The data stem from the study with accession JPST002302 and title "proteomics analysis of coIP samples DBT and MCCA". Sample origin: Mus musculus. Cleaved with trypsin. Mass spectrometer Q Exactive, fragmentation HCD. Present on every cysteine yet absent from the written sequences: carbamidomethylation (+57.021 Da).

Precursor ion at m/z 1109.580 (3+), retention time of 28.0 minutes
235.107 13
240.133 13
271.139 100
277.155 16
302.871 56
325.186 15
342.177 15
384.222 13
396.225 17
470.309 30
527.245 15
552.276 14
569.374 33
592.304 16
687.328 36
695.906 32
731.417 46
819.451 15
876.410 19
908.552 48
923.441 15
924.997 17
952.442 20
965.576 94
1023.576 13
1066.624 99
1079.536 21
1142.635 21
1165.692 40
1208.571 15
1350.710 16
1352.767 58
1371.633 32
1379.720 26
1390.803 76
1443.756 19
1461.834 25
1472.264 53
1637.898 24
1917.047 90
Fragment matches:
470.309  y(4)
569.374  y(5) +V
908.552  y(8) +PIE
965.576  y(9) +G
1066.624  y(10) +T
1165.692  y(11) +V
1390.803  y(13) +PQ
695.906  y(13)^2
1461.834  y(14) +A
731.417  y(14)^2
1023.576  y(19)^2
1379.720  y(25)^2
1443.756  y(27)^2 +GA
1472.264  y(28)^2 +G
271.139  b(3) +GVN
384.222  b(4) +I
876.410  b(10)
552.276  b(7)-17
277.155  internal-YI
325.186  internal-PQV
342.177  internal-NIGG
396.225  internal-APQV
527.245  internal-SYIY
Matches:
1. GVNIGGAGSYIYEKPQ[Deamidated]TEAPQVTGPIEVPVVR, low
2. GVNIGGAGSYIYEKPQTEAPQVTGPIEVPVVR as its M+1 isotope, very low
Measured neutral mass: 3325.718 Da